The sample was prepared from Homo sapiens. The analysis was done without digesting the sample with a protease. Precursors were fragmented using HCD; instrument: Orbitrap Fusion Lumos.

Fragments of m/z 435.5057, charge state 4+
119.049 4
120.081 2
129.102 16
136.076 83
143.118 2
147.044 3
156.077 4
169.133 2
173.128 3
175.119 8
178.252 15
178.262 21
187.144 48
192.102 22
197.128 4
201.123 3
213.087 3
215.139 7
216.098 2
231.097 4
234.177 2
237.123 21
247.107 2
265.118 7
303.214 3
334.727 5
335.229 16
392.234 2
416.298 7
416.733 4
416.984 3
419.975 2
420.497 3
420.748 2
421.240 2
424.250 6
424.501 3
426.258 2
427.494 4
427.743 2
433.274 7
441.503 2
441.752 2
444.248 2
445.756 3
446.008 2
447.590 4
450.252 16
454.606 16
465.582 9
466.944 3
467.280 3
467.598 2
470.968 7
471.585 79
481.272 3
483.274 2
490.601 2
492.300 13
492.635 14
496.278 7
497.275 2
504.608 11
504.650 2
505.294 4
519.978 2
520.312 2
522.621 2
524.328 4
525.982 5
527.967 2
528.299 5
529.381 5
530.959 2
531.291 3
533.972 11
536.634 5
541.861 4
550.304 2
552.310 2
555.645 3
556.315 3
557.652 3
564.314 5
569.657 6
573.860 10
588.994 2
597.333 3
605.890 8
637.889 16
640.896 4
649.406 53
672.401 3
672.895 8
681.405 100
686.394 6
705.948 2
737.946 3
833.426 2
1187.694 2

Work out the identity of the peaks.
175.119 y1 +R | 303.214 y2 +K | 416.298 y3 +L | 529.381 y4 +I | 524.328 y8²⁺ | 573.860 y9²⁺ +V | 637.889 y10²⁺ +Q | 681.405 y11²⁺ +S | 454.606 y11³⁺ | 737.946 y12²⁺ +I | 492.300 y12³⁺ | 525.982 y13³⁺ +T | 265.118 b2 +YT | 541.861 y9-CH4SO²⁺ | 605.890 y10-CH4SO²⁺ | 649.406 y11-CH4SO²⁺ | 672.401 y11-H2O²⁺ | 672.895 y11-NH3²⁺ | 705.948 y12-CH4SO²⁺ | 247.107 b2-H2O | 237.123 a2 | 136.076 imm(Y) | 492.635 y12³⁺ 13C

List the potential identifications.
YTISQVRSM[+15.9949]KILKR - near certain

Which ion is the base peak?
Peak at m/z 681.405, assigned y11²⁺: the last 11 residues (SQVRSMKILKR), charge 2+.